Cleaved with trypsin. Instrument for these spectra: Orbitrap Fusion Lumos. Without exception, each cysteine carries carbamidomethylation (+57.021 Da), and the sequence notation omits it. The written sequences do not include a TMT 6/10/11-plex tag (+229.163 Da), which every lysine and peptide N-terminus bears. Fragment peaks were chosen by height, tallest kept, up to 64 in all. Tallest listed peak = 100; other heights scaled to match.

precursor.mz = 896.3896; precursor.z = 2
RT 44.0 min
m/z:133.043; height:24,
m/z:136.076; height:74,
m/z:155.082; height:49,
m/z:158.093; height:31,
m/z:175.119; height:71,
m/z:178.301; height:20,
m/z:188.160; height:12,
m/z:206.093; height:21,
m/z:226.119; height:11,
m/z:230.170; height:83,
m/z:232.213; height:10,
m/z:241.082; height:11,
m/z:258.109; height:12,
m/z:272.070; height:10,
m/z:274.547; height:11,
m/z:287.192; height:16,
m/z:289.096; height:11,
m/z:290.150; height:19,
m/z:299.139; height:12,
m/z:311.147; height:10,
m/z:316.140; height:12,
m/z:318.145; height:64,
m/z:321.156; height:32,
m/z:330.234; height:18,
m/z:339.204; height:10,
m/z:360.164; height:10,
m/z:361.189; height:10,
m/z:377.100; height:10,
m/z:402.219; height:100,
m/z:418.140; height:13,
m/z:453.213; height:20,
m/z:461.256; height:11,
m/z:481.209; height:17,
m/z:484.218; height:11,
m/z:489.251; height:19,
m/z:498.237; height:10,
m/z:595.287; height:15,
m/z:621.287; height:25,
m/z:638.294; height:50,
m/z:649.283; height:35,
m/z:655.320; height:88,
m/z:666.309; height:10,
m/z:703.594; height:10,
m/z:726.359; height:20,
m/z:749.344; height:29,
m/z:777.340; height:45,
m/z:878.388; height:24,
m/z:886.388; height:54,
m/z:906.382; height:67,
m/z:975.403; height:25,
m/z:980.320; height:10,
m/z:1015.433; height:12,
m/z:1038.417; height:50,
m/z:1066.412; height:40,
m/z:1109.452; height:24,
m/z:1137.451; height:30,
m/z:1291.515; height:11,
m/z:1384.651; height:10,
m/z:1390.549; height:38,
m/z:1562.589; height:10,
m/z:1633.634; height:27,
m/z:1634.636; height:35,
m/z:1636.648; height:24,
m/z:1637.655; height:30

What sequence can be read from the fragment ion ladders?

The 2+ precursor at m/z 896.3896 corresponds to a neutral mass of 1790.765 Da.

y series read C-terminus first; origin at water plus a proton (19.018):
y1 175.119: +156.101 = R
y ion 655.320: +480.201 = a gap (residues unknown)
y ion 726.359: +71.039 = A
y ion 886.388: +160.029 = C(+57.02)
y ion 1015.433: +129.045 = E
y ion 1390.549: +375.116 = a gap (residues unknown)
From: last y ion; to: whole peptide (MH+); difference: 401.22 = a gap consistent with D + G, after taking off the terminal +229.16

From a start of one proton (1.007), the b ions read from the N-terminal end:
b1 287.192: +286.185 = G with the terminal +229.16
b2 402.219: +115.027 = D
b3 489.251: +87.032 = S
b4 649.283: +160.032 = C(+57.02)
b5 777.340: +128.057 = Q
b6 906.382: +129.042 = E
b7 1066.412: +160.030 = C(+57.02)
b8 1137.451: +71.039 = A
b10 1291.515: +154.064 = a gap consistent with G + P
From the last b ion to the whole peptide (MH+ - H2O): 482.25 = a gap (residues unknown)

Between the cleavages of b 1291.515 and y 175.119, by the precursor mass: 326.15 = tentatively Y + Y

Sequence with mass gaps: GDSCQECA[154.064][326.15]R.

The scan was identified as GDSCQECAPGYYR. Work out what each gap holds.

PG weighs 154.074, for the gap of 154.064.
YY weighs 326.127, for the gap of 326.15.
Total: 1790.756 Da calculated, 1790.765 Da from the precursor.

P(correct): 0.99
Ions assigned: imm C(cam) 133.043, imm Y 136.076, internal PG 155.082, y(1)-NH3 158.093, y(1) 175.119, internal APG 226.119, whole tag 230.170, internal QE 258.109, b(1) 287.192, internal CQ 289.096, internal PGY 318.145, y(2)-NH3 321.156, b(2) 402.219, internal CQE 418.140, a(3) 461.256, internal PGYY 481.209, y(3)-NH3 484.218, b(3) 489.251, a(4) 621.287, y(5)-NH3 638.294, b(4) 649.283, y(5) 655.320, y(6) 726.359, a(5) 749.344, b(5) 777.340, a(6) 878.388, y(7) 886.388, b(6) 906.382, y(8) 1015.433, a(7) 1038.417, b(7) 1066.412, a(8) 1109.452, b(8) 1137.451, b(10) 1291.515, y(11) 1390.549